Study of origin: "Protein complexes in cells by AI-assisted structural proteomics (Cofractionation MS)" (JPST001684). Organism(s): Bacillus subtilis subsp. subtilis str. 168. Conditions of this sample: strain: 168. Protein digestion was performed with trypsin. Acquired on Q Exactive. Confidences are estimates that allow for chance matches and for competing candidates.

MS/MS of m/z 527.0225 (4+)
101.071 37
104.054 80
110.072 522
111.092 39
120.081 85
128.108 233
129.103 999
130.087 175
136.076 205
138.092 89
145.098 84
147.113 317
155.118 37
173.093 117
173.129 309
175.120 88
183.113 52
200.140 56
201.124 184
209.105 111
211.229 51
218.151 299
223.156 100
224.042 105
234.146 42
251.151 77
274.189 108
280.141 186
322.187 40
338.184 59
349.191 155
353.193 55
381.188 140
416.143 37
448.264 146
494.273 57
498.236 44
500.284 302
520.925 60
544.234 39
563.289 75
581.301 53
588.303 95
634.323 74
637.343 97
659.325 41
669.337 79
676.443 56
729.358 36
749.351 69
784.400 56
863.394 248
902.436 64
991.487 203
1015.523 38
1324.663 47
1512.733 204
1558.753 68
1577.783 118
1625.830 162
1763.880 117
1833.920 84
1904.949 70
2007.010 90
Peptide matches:
1. VTAAHISTYGIKNDADVMAK: 0.99
Modifications: none
Formula: C91H149N25O30S
Precursor error: -0.7 ppm
Bond coverage: 17 of 19
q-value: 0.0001
Organism: Bacillus subtilis
Neutral mass: 2104.061 Da
Ions assigned:
104.054: M immonium
110.072: H immonium
129.103: y1-H2O
130.087: y1-NH3
136.076: Y immonium
145.098: internal TA-CO
147.113: y1
173.093: internal TA
173.129: a2
183.113: b2-H2O
200.140: y2-H2O
201.124: b2
209.105: internal AH
218.151: y2
223.156: internal HI-CO
251.151: internal HI
280.141: internal AAH
322.187: internal AHI
338.184: internal HIS
349.191: y3
381.188: internal TAAH
416.143: internal NDAD
448.264: y4
563.289: y5
581.301: y11++
588.303: y16+++
634.323: y6
669.337: y19+++
749.351: y7
863.394: y8
991.487: y9
1324.663: y12
1512.733: y14
1625.830: y15
1833.920: y17
1904.949: y18